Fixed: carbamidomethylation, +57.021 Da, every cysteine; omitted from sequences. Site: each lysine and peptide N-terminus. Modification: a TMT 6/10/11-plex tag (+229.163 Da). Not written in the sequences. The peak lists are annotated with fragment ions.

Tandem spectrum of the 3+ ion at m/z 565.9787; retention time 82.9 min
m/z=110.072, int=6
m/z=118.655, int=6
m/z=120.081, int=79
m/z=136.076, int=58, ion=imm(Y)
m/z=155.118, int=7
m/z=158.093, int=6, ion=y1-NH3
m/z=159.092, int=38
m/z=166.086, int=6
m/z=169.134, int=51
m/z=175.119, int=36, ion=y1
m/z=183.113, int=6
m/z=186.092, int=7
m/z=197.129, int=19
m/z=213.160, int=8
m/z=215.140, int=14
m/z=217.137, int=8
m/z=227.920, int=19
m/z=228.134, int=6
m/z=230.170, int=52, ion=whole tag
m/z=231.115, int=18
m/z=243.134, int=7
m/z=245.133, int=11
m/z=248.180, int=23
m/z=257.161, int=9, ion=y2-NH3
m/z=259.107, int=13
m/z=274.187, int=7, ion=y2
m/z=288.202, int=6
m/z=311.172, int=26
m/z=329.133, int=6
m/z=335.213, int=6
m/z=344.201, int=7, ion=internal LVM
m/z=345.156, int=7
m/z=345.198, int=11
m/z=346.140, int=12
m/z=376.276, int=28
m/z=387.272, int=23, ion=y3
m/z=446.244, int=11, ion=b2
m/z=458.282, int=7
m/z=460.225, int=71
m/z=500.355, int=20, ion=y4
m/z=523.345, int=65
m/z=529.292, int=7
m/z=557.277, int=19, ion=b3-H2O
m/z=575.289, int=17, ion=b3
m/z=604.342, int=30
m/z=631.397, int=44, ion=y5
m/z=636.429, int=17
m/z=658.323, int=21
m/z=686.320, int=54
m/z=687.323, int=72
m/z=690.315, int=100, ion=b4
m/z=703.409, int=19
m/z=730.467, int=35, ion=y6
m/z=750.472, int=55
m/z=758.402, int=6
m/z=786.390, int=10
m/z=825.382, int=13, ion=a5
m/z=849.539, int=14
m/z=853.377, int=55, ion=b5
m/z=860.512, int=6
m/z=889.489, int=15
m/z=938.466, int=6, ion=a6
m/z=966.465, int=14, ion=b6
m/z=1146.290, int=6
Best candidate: SEEDYLVMIIVR 0.99
Mods: only the fixed ones
Elemental formula: C73[13C]4H127N16[15N]O23S
Theoretical neutral mass: 1694.9116 Da
Mass error: +1.6 ppm
Explained intensity: 37%
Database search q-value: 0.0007
From protein: RNA-binding protein 15 (RBM15, Q96T37)
Taxon: Homo sapiens
Observed mass: 1694.914 Da

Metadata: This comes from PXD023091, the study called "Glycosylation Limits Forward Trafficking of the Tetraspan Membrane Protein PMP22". Source organism: Homo sapiens. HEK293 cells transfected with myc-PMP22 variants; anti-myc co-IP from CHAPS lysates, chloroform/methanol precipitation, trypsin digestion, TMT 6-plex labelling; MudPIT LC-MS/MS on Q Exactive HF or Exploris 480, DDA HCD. Conditions of this sample: strain: HEK293; material: cell lysate; treatment: anti-myc co-immunoprecipitation (PMP22 bait); extract: anti-myc immunoprecipitate; method: TMT 6-plex, MudPIT LC-MS/MS. The digesting enzyme was trypsin. Fragmentation type: HCD.